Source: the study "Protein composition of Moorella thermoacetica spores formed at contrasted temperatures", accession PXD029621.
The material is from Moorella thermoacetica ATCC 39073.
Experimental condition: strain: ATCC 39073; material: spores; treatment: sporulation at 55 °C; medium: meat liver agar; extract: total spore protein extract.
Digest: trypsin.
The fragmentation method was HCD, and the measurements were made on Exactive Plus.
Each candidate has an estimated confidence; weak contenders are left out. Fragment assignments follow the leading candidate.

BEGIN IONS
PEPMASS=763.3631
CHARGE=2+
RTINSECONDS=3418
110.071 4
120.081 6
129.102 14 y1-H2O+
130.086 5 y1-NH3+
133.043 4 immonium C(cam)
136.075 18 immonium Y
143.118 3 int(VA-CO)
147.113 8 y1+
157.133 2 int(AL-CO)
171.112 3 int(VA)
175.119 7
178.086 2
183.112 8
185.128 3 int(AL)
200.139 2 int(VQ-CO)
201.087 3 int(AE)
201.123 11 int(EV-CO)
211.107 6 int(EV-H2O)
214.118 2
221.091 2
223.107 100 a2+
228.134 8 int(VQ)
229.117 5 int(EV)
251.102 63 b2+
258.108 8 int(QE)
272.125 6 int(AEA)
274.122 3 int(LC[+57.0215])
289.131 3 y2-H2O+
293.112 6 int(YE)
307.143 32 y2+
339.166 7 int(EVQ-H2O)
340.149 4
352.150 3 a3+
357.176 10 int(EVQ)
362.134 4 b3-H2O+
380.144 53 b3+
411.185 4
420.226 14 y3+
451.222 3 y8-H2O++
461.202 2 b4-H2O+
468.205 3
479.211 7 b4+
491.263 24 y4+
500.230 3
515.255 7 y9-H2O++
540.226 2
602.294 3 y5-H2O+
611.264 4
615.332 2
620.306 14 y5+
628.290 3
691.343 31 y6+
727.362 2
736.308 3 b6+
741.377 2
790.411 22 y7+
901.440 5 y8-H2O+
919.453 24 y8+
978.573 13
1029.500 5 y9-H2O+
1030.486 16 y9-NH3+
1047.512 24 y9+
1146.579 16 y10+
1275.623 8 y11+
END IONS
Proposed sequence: SYEVQEVAEALC[+57.0215]K
Posterior probability: 99%
Other candidates: none
Molecular formula: C65H104N16O24S
Monoisotopic mass: 1524.7130 Da
Precursor mass error: -0.9 ppm
Cleavages seen: 11 of 12
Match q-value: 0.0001
Stretches of unproven order: S1-Y2